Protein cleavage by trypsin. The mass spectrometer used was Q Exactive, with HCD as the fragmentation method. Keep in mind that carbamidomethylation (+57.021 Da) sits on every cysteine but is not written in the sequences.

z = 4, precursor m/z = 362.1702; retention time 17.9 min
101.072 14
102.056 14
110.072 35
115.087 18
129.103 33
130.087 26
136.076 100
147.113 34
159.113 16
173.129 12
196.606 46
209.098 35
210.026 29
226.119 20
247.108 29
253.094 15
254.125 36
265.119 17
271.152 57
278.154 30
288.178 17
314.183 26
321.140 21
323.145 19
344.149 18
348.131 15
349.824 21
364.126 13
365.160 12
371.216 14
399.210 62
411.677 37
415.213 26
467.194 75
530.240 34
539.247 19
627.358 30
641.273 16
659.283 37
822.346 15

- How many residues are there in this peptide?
  It has 11 residues.

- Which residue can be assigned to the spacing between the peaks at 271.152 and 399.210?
  A gap of 128.058 fits glutamine (Q), residue mass 128.059.

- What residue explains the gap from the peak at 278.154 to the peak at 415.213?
  The spacing of 137.059 matches histidine (H), whose residue mass is 137.059.

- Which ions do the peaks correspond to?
  m/z 147.113: y1 +K
m/z 278.154: y2 +M
m/z 415.213: y3 +H
m/z 530.240: y4 +D
m/z 659.283: y5 +E
m/z 822.346: y6 +Y
m/z 411.677: y6^2
m/z 349.824: y8^3 +PQ
m/z 271.152: b2 +NR
m/z 399.210: b3 +Q
m/z 129.103: y1-H2O
m/z 130.087: y1-NH3
m/z 641.273: y5-H2O
m/z 321.140: y5-H2O^2
m/z 467.194: y7-NH3^2
m/z 254.125: b2-NH3
m/z 371.216: a3
m/z 226.119: internal-QP
m/z 253.094: internal-DH
m/z 101.072: imm. Q
m/z 102.056: imm. E
m/z 110.072: imm. H
m/z 136.076: imm. Y

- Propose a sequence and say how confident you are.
  NRQPQYEDHMK (almost certain)

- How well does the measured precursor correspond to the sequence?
  Calculated m/z 362.1702 implies an error of 0.0 ppm.

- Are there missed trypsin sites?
  1 in total, after R2.

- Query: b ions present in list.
  b2 and b3.